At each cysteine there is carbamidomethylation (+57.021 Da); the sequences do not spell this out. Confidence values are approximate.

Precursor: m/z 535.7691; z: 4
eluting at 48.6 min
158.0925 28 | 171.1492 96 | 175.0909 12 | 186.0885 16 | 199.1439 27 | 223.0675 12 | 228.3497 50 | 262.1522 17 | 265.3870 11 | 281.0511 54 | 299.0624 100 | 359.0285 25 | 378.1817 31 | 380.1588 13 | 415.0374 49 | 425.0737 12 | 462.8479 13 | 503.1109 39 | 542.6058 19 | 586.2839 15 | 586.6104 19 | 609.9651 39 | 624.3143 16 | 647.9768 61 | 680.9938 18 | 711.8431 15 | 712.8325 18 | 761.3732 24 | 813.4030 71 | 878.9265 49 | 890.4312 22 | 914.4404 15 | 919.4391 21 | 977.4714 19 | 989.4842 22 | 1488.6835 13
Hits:
* VVNAMGKQWHVEHFVCAK	very strong
Modified residues: only the fixed ones | Elemental formula: C96H146N28O24S2 | Calculated mass: 2139.0506 Da | Error: -1.6 ppm | Intensity explained: 54% | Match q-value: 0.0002 | Species: Mus musculus | Observed mass: 2139.047 Da | Stretches of unproven order: G6-H10, F14-V15, C16-K18
Assigned peaks: 158.0925 -> internal-NA-CO | 171.1492 -> a2 | 186.0885 -> internal-NA | 199.1439 -> b2 | 378.1817 -> y3 | 542.6058 -> y13+++ | 586.2839 -> y14+++ | 609.9651 -> y15+++ | 624.3143 -> y5 | 647.9768 -> y16+++ | 680.9938 -> y17+++ | 711.8431 -> y11-H2O++ | 761.3732 -> y6 | 813.4030 -> y13++ | 878.9265 -> y14++ | 890.4312 -> y7 | 914.4404 -> y15++ | 989.4842 -> y8

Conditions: The material is from Mus musculus. Platelet lysate proteins reduced, alkylated, trypsin digested, desalted on R3-C18 SPE, glycopeptides enriched by ZIC-HILIC-C8 SPE; nanoLC C18 75 min gradient, Orbitrap Exploris 480 positive mode DDA top10 HCD. Recorded for this sample: material: platelet lysate; extract: HILIC glycopeptide enrichment of tryptic peptides. Proteins were proteolysed with trypsin. These are HCD spectra acquired on Orbitrap Exploris 480.